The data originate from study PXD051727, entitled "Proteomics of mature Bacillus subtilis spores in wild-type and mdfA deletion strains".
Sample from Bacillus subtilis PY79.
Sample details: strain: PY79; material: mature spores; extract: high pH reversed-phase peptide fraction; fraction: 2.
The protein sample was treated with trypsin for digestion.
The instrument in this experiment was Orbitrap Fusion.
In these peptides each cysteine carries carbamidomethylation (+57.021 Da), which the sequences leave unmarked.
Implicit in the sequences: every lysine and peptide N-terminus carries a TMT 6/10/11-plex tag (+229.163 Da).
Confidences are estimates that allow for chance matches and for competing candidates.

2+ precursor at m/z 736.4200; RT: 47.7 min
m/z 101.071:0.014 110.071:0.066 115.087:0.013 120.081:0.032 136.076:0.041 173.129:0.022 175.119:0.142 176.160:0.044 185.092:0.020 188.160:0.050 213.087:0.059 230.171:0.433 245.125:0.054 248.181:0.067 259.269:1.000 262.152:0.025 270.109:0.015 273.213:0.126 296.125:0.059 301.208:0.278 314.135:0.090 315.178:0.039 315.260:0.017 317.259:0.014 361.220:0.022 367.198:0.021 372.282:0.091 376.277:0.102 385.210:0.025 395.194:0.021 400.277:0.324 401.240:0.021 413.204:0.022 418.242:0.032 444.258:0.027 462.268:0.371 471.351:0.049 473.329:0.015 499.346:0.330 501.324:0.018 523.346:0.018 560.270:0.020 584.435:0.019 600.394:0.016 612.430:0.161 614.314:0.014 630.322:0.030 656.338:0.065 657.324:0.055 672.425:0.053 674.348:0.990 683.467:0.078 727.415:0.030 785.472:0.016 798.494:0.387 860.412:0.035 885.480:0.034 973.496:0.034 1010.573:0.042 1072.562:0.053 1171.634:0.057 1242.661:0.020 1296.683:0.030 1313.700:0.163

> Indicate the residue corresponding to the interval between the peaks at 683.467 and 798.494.
Here the gap is 115.027, a match for aspartate (D) with its residue mass of 115.027.

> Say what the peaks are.
175.119 (y1 +R); 262.152 (y2 +S); 361.220 (y3 +V); 462.268 (y4 +T); 674.348 (y6 +PD); 395.194 (y7++ +D); 860.412 (y8 +A); 973.496 (y9 +I); 1072.562 (y10 +V); 1171.634 (y11 +V); 301.208 (b1 +A); 400.277 (b2 +V); 499.346 (b3 +V); 612.430 (b4 +I); 683.467 (b5 +A); 798.494 (b6 +D); 1010.573 (b8 +PD); 245.125 (y2-NH3); 444.258 (y4-H2O); 560.270 (y5-NH3); 656.338 (y6-H2O); 657.324 (y6-NH3); 273.213 (a1); 372.282 (a2); 471.351 (a3); 584.435 (a4); 727.415 (parent-H2O++); 185.092 (int DP-CO); 213.087 (int DP); 296.125 (int PDT-H2O); 314.135 (int PDT); 413.204 (int PDTV); 230.171 (tag ion)

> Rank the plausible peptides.
AVVIADPDTVSR 99%

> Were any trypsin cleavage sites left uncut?
Count: 0.

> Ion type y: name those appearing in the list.
y1, y2, y3, y4, y6, y7, y8, y9, y10 and y11.

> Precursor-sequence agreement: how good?
Error +0.6 ppm vs. calculated m/z 736.4195.

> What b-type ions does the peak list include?
b1, b2, b3, b4, b5, b6 and b8.